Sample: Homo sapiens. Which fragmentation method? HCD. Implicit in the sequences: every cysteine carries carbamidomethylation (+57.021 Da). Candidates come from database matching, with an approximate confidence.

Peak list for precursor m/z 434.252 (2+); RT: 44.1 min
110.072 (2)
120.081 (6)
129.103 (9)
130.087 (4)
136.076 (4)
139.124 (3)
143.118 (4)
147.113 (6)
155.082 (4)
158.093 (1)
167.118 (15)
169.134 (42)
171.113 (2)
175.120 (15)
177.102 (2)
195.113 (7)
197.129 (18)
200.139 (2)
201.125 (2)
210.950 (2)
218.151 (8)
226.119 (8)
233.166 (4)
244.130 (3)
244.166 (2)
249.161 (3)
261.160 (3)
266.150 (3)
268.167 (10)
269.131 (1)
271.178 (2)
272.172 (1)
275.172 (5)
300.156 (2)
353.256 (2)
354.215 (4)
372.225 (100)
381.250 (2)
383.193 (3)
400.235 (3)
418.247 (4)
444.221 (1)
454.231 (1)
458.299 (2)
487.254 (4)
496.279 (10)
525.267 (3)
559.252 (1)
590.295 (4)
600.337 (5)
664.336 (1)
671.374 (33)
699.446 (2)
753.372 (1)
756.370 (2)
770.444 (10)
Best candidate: PVALDPGAK, 0.99
Formula: C39H66N10O12 | Theoretical neutral mass: 866.4862 Da | Protein's organism: Homo sapiens
Assignments: 372.23: y4+, 169.13: a2+, 671.37: y7+, 197.13: b2+, 770.44: y8+, 268.17: b3+, 496.28: b5+, 129.10: y1-H2O+, 218.15: y2+, 226.12: int PGA, 147.11: y1+, 600.34: y6+, 275.17: y3+, 354.22: y4-H2O+, 143.12: int VA-CO, 487.25: y5+, 155.08: int PG, 130.09: y1-NH3+, 383.19: int LDPG, 244.13: y5++, 300.16: int ALD, 171.11: int VA, 201.13: y2-NH3+, 353.26: a4+, 381.25: b4+, 200.14: y2-H2O+